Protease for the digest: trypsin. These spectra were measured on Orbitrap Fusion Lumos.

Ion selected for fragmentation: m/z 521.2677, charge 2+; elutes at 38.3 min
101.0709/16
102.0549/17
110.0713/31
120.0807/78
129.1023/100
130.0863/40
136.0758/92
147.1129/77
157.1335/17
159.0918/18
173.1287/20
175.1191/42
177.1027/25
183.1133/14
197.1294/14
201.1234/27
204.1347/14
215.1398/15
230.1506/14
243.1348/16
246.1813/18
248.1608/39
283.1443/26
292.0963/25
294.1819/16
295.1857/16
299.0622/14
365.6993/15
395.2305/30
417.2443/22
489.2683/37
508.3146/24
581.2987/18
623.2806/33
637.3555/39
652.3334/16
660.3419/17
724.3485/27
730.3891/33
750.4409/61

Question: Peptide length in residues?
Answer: Number of residues: 9.

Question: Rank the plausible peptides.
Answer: SGM[+15.9949]LEIFTK (99%)

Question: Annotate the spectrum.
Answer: y1-H2O (129.1023); imm(F) (120.0807); y1 (147.1129); y6 (750.4409); y1-NH3 (130.0863); y2 (248.1608); y5 (637.3555); p-CH4SO^2+ (489.2683); y3 (395.2305); b3 (292.0963); y4 (508.3146); imm(E) (102.0549); y2-H2O (230.1506)

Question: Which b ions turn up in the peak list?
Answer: b3.

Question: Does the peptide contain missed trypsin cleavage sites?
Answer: None present.

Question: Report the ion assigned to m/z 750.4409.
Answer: Identity of m/z 750.4409: y6 - the last 6 residues (LEIFTK), charge 1+.

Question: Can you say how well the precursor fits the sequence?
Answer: The error is -0.4 ppm, given a calculated m/z of 521.2679.